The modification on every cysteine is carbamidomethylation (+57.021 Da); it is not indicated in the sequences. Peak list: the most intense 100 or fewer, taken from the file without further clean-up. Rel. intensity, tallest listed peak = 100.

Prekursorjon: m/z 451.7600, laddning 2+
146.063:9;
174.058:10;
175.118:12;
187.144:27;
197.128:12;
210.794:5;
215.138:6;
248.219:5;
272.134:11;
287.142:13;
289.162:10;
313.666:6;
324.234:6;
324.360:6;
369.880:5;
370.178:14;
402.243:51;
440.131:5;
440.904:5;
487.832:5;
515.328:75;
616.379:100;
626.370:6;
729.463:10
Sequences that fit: {"[Acetyl]-MLTLLNR": "99%"}
Modified residues: acetylation on the N-terminus
Theoretical neutral mass: 901.5055 Da
Error: -0.1 ppm
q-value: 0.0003
From protein: 26S proteasome non-ATPase regulatory subunit 1 (rpn-2, Q18115)
Location: 1-7
Protein's organism: Caenorhabditis elegans
Residues whose order the peaks leave open: none
Peak labels: y1 +R (175.118); y2 +N (289.162); y3 +L (402.243); y4 +L (515.328); y5 +T (616.379); y6 +L (729.463); b1 +[Acetyl]-M (174.058); b2 +L (287.142); y2-NH3 (272.134); b3-H2O (370.178); a1 (146.063); LT-CO internal (187.144); LT-H2O internal (197.128); LT internal (215.138)

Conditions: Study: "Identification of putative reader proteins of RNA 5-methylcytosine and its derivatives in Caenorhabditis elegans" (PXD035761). Taxonomy: Caenorhabditis elegans. The sample: material: whole worm lysate, RNA bait pulldown; time: gravid adult; medium: NGM plates with E. coli HB101. Enzyme: trypsin. Note that the instrument was Q Exactive. Where isotope peaks gave a fragment's charge, it was converted to its singly charged m/z.